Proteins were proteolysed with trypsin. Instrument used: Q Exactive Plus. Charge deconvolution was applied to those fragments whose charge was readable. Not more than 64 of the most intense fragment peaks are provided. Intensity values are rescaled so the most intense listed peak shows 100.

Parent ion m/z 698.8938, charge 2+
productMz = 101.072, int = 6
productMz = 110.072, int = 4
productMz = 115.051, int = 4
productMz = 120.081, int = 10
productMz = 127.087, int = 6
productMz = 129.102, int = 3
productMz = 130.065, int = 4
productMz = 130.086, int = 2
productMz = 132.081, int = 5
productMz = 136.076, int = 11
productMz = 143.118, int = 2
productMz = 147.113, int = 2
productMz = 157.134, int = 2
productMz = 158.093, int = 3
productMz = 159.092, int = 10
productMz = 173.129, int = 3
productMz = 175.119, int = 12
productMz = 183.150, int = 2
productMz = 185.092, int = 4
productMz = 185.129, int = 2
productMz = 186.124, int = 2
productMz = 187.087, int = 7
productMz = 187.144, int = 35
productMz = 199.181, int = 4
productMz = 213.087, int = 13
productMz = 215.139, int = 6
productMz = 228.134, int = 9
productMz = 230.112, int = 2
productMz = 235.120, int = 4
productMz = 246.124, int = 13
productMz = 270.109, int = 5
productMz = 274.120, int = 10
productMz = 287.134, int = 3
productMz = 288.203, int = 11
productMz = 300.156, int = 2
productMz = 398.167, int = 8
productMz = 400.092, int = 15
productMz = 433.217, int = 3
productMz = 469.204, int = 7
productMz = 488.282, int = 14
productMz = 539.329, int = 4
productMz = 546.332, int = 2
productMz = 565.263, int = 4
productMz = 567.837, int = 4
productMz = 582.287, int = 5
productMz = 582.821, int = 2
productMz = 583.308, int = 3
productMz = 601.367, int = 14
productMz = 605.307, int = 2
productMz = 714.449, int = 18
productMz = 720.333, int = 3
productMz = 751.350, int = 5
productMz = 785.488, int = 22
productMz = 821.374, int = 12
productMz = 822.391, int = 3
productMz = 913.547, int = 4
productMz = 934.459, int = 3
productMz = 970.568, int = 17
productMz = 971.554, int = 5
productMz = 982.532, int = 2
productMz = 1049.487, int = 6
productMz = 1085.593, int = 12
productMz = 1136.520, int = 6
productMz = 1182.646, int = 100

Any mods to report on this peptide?
No, there is none to report.

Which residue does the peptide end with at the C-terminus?
R, arginine.

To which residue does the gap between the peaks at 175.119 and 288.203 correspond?
Delta = 113.084; match: leucine or isoleucine (L/I) (residue mass 113.084).

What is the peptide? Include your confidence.
TLPDGQALIAEIR
Confidence: 99%

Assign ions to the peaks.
{"Q immonium": 101.072, "internal AL-CO": 157.134, "y1-NH3": 158.093, "y1": 175.119, "internal PD-CO": 185.092, "internal AL": 185.129, "a2": 187.144, "internal PD": 213.087, "b2": 215.139, "internal PDG": 270.109, "y2": 288.203, "internal PDGQ": 398.167, "internal PDGQA": 469.204, "y4": 488.282, "internal PDGQAL": 582.287, "y11-H2O(2+)": 582.821, "y5": 601.367, "y6": 714.449, "y7": 785.488, "y8": 913.547, "y9": 970.568, "y10": 1085.593, "y11": 1182.646}

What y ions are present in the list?
y1, y2, y4, y5, y6, y7, y8, y9, y10 and y11.

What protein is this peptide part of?
Chemotaxis protein CheA (chpA, O87001), residues 1632 to 1644; it is shared, with other genes numbering 10.